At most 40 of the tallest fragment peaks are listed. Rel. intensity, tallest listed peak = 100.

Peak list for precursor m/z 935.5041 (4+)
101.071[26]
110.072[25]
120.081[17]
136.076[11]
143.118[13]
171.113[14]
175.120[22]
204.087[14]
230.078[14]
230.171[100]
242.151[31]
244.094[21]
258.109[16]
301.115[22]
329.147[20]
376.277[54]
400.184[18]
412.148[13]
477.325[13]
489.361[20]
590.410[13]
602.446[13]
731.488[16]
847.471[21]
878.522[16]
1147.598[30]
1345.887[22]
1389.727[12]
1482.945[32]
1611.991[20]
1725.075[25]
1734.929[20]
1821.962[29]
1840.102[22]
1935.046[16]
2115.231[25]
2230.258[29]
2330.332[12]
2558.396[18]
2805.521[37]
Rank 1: AGLQEGDQVLAVNDVDFQDIEHSK[+229.1629]AVEILK[+229.1629]
How sure: 0.90
Calculated monoisotopic mass: 3737.9882 Da
Error: -0.2 ppm
Fragment assignments: a2 (101.071), imm H (110.072), imm F (120.081), internal GL-CO (143.118), internal GL (171.113), internal ND (230.078), cleaved tag (230.171), b3 (242.151), internal DQ (244.094), internal QE (258.109), internal GDQ (301.115), internal VND (329.147), y1 (376.277), internal GDQV (400.184), y2 (489.361), y3 (602.446), y4 (731.488), y8 (1345.887), y9 (1482.945), y10 (1611.991), y11 (1725.075), y12 (1840.102), y14 (2115.231), y15 (2230.258), y18 (2558.396)

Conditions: The sample was taken from Homo sapiens. Proteins were subjected to digestion with trypsin. MS instrument: Q Exactive HF-X. Where isotope peaks gave a fragment's charge, it was converted to its singly charged m/z.